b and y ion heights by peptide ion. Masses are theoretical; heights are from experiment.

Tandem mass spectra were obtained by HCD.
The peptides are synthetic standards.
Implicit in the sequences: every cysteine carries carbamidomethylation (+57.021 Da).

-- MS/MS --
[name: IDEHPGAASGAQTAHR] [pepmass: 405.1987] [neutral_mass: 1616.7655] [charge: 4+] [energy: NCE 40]
(156.593;100) = y2^2
(175.119;999) = y1
(192.111;40) = y3^2
(229.118;30) = b2
(242.635;70) = y4^2
(248.114;20) = b4^2
(312.178;310) = y2
(325.151;40) = b6^2
(342.183;30) = y6^2
(370.694;20) = y7^2
(375.192;20) = y12^3
(383.215;470) = y3
(396.188;50) = b8^2
(484.263;829) = y4
(495.220;50) = b4
(612.321;250) = y5
(683.358;80) = y6
(720.331;30) = b7
(740.380;130) = y7
(791.368;20) = b8
(827.412;100) = y8
(898.449;60) = y9
(935.422;20) = b10
(969.486;30) = y10
(1026.508;60) = y11

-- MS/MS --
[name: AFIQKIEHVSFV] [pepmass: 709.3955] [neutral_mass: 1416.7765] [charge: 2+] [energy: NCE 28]
(118.086;70) = y1
(219.113;789) = b2
(265.155;460) = y2
(332.197;380) = b3
(352.187;210) = y3
(451.255;100) = y4
(460.255;180) = b4
(484.272;829) = b8^2
(533.806;609) = b9^2
(543.801;110) = y9^2
(577.322;999) = b10^2
(588.314;280) = y5
(600.343;509) = y10^2
(650.856;509) = b11^2
(673.877;150) = y11^2
(701.434;170) = b6
(717.357;180) = y6
(830.477;420) = b7
(958.536;370) = y8
(967.536;340) = b8
(1066.604;500) = b9
(1086.594;300) = y9
(1153.636;190) = b10
(1199.678;190) = y10

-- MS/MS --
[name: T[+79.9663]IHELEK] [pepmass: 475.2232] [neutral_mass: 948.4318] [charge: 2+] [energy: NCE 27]
(147.113;450) = y1
(276.155;70) = y2
(295.105;30) = b2
(328.174;679) = y5^2
(384.716;190) = y6^2
(389.239;100) = y3
(518.282;290) = y4
(655.341;999) = y5
(768.425;230) = y6

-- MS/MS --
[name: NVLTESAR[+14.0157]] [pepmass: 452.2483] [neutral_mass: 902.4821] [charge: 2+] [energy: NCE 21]
(214.119;470) = b2
(327.203;130) = b3
(345.693;40) = y6^2
(347.204;50) = y3
(395.227;20) = y7^2
(428.250;30) = b4
(476.246;100) = y4
(577.294;450) = y5
(690.378;999) = y6

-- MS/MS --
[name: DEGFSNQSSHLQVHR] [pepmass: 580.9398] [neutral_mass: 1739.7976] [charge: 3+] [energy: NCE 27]
(175.119;40) = y1
(245.077;270) = b2
(302.098;170) = b3
(312.178;30) = y2
(395.228;10) = y6^2
(411.246;30) = y3
(438.744;20) = y7^2
(449.167;20) = b4
(482.260;60) = y8^2
(539.305;30) = y4
(546.289;50) = y9^2
(603.310;130) = y10^2
(646.826;659) = y11^2
(652.389;20) = y5
(720.361;180) = y12^2
(748.871;999) = y13^2
(789.448;20) = y6
(876.480;20) = y7
(963.512;30) = y8

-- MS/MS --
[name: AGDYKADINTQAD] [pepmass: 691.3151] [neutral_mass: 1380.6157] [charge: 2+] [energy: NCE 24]
(134.045;380) = y1
(205.082;579) = y2
(244.093;360) = b3
(333.140;450) = y3
(407.156;310) = b4
(434.188;330) = y4
(474.725;250) = b9^2
(525.249;729) = b10^2
(589.278;430) = b11^2
(624.796;999) = b12^2
(834.399;659) = b8
(948.442;739) = b9
(1049.490;370) = b10
(1177.548;290) = b11

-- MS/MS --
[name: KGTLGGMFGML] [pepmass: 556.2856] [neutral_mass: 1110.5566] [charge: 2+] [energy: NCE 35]
(132.102;829) = y1
(186.124;30) = b2
(263.142;190) = y2
(287.171;20) = b3
(320.164;30) = y3
(396.707;20) = b8^2
(400.255;40) = b4
(425.218;30) = b9^2
(457.277;40) = b5
(467.232;20) = y4
(514.298;90) = b6
(645.339;380) = b7
(792.407;120) = b8
(849.429;999) = b9
(980.469;370) = b10

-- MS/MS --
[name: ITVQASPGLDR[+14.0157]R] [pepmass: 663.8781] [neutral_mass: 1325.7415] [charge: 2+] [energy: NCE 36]
(175.119;749) = y1
(215.139;739) = b2
(345.236;999) = y2
(364.214;350) = y6^2
(407.730;220) = y7^2
(443.249;130) = y8^2
(507.278;200) = y9^2
(556.812;549) = y10^2
(600.335;160) = b6
(607.336;669) = y11^2
(885.490;150) = y8

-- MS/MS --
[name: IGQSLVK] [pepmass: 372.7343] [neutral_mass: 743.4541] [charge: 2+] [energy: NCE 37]
(147.113;889) = y1
(171.113;230) = b2
(246.181;999) = y2
(299.171;40) = b3
(359.265;270) = y3
(386.203;320) = b4
(446.297;490) = y4
(574.356;40) = y5
(631.377;969) = y6

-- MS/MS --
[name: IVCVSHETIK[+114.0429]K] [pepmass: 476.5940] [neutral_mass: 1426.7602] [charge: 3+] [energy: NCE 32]
(147.113;80) = y1
(213.160;200) = b2
(373.190;30) = b3
(389.251;370) = y2
(435.246;200) = y6^2
(478.762;280) = y7^2
(502.335;80) = y3
(528.296;140) = y8^2
(603.382;190) = y4
(608.311;999) = y9^2
(657.845;470) = y10^2
(732.425;200) = y5
(869.484;140) = y6
(926.440;40) = b8
(956.516;300) = y7
(1055.584;70) = y8